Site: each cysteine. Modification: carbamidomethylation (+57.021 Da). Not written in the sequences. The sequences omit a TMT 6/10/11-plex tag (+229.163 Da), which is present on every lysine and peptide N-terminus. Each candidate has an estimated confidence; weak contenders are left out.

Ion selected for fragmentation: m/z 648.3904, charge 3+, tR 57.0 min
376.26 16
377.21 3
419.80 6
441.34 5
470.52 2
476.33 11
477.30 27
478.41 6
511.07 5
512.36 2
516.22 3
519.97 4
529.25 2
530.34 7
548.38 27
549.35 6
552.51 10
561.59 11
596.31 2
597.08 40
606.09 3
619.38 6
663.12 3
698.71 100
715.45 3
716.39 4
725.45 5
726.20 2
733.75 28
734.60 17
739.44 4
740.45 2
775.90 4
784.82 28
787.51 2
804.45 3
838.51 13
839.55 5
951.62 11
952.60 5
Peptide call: AVEPLVISTANAATK
ID confidence: 99%
Mods: only the fixed ones
Chemical formula: C81[13C]8H153N19[15N]2O26
Error: -0.6 ppm
Share of listed intensity explained: 83%
Source protein: Uncharacterized protein (PCAL00307_LOCUS6637, A0A7S4E5T7)
Location: 292-306
Order not fixed by the main ion series: A1-E3, P4-L5, A10-N11
Marked peaks: [(376.26, "y1"), (377.21, "y1 isotope"), (476.33, "b7++"), (477.30, "y2"), (478.41, "y2 isotope"), (519.97, "b8++"), (529.25, "b3"), (530.34, "y3-H2O"), (548.38, "y3"), (549.35, "y3 isotope"), (561.59, "b9-H2O++"), (597.08, "b10-H2O++"), (619.38, "y4"), (698.71, "b12++"), (715.45, "y5-H2O"), (716.39, "y5-NH3"), (733.75, "b13++"), (739.44, "b5"), (740.45, "b5 isotope"), (784.82, "b14++"), (804.45, "y6"), (838.51, "b6"), (839.55, "b6 isotope"), (951.62, "b7"), (952.60, "b7 isotope")]

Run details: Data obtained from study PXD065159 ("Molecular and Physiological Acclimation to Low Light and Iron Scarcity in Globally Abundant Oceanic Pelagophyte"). This sample is of Pelagomonas calceolata origin. Conditions of this sample: strain: CCMP1756; material: cells; medium: Aquil synthetic seawater; mixed conditions: iron replete, deplete and resupply at high and low light, day and night, plus pooled reference; fraction: 4. Protease for the digest: trypsin. For these measurements the instrument was LTQ Orbitrap Velos and fragmentation was done by CID. Fragments were measured at unit resolution, so match them within 0.5 m/z.